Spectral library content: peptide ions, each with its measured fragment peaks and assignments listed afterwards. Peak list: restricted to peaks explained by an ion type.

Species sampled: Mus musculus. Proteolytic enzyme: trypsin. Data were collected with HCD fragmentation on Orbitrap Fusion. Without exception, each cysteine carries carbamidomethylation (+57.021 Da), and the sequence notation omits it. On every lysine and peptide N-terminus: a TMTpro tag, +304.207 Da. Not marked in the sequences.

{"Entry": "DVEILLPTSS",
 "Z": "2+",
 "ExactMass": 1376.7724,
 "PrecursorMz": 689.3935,
 "x": [305.216,391.183,420.243,519.312,648.354,733.443,761.438,846.528,874.522,987.608],
 "RelativeIntensity": [93,364,161,114,734,135,1000,80,961,203],
 "ion": ["intact tag","y4","b1","b2","b3","a4","b4","a5","b5","b6"]}
Reliability: 99%

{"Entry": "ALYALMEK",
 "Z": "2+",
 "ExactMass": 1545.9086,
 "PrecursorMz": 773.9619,
 "x": [136.076,305.215,376.253,451.322,489.338,580.365,652.401,723.440,836.522],
 "RelativeIntensity": [420,376,578,1000,257,239,268,412,314],
 "ion": ["Y immonium","intact tag","b1","y1","b2","y2","b3","b4","b5"]}
Reliability: 99%

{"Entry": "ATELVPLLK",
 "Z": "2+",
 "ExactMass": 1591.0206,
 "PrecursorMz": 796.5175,
 "x": [305.215,376.253,451.321,564.405,606.344,719.428,774.542,818.497,873.612],
 "RelativeIntensity": [170,216,716,175,327,739,1000,776,127],
 "ion": ["intact tag","b1","y1","y2","b3","b4","y4","b5","y5"]}
Reliability: 99%